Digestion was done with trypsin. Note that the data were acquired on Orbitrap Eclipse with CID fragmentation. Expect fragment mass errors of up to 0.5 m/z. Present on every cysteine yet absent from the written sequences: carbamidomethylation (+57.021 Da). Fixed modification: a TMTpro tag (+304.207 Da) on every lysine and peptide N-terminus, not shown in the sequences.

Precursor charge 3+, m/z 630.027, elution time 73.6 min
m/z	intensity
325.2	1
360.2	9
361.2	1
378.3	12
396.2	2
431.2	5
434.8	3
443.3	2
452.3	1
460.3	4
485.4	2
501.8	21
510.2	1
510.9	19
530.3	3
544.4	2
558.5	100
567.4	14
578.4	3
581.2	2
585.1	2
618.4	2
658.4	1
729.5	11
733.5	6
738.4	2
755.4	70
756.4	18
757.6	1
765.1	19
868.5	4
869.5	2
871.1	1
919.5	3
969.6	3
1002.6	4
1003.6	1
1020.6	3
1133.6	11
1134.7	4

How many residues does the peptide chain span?
Its length is 14 residues.

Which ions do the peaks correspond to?
360.2 (y3) | 431.2 (y4) | 530.3 (y5) | 658.4 (y6) | 755.4 (y7) | 378.3 (y7^2) | 868.5 (y8) | 434.8 (y8^2) | 969.6 (y9) | 485.4 (y9^2) | 578.4 (y10^2) | 733.5 (b4) | 919.5 (b5) | 460.3 (b5^2) | 1020.6 (b6) | 510.9 (b6^2) | 1133.6 (b7) | 567.4 (b7^2) | 729.5 (b10^2) | 765.1 (b11^2) | 1002.6 (b6-H2O) | 558.5 (b7-H2O^2) | 361.2 (y3 isotope) | 756.4 (y7 isotope) | 869.5 (y8 isotope) | 1003.6 (b6-H2O isotope) | 1134.7 (b7 isotope)

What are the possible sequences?
#1 VTEVWTLPQVAGQR (0.99)

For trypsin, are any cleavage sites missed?
None present.

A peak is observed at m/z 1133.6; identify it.
m/z 1133.6 is labelled b7, which refers to the first 7 residues (VTEVWTL), charge 1+.

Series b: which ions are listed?
b4, b5, b6, b7, b10 and b11.

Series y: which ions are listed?
y3, y4, y5, y6, y7, y8, y9 and y10.